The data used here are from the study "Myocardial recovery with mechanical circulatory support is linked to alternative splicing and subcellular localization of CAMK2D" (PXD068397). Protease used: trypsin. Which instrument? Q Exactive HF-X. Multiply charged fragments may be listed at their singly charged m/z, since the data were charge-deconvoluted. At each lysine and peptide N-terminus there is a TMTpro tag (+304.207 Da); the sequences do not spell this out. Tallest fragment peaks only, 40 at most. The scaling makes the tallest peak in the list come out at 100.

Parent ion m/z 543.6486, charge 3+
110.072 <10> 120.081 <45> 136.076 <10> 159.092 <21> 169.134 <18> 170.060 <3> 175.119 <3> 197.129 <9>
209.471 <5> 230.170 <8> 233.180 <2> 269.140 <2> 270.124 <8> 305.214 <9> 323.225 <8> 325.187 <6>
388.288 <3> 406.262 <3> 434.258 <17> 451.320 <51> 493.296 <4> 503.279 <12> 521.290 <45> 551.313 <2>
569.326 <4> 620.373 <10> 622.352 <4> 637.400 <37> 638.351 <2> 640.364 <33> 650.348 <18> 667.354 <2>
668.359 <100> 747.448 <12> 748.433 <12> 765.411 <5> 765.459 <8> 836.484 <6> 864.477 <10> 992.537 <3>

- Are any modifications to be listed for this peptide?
  No, none to report.

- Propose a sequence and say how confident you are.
  ESFPVQWK
ID confidence: high

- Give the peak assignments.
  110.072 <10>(none) 120.081 <45>(imm F) 136.076 <10>(none) 159.092 <21>(imm W) 169.134 <18>(PV-CO internal) 170.060 <3>(none) 175.119 <3>(none) 197.129 <9>(PV internal)
209.471 <5>(none) 230.170 <8>(none) 233.180 <2>(none) 269.140 <2>(none) 270.124 <8>(none) 305.214 <9>(intact tag) 323.225 <8>(none) 325.187 <6>(PVQ internal)
388.288 <3>(none) 406.262 <3>(a1) 434.258 <17>(b1) 451.320 <51>(y1) 493.296 <4>(a2) 503.279 <12>(b2-H2O) 521.290 <45>(b2) 551.313 <2>(none)
569.326 <4>(none) 620.373 <10>(y2-NH3) 622.352 <4>(none) 637.400 <37>(y2) 638.351 <2>(none) 640.364 <33>(a3) 650.348 <18>(b3-H2O) 667.354 <2>(none)
668.359 <100>(b3) 747.448 <12>(y3-H2O) 748.433 <12>(y3-NH3) 765.411 <5>(b4) 765.459 <8>(y3) 836.484 <6>(a5) 864.477 <10>(b5) 992.537 <3>(b6)

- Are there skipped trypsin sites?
  No site was missed.

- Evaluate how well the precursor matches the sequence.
  Calc. m/z 543.6479, error +1.3 ppm.

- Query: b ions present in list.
  b1, b2, b3, b4, b5 and b6.

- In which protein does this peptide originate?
  Titin (TTN, Q8WZ42), residues 13505 to 13512.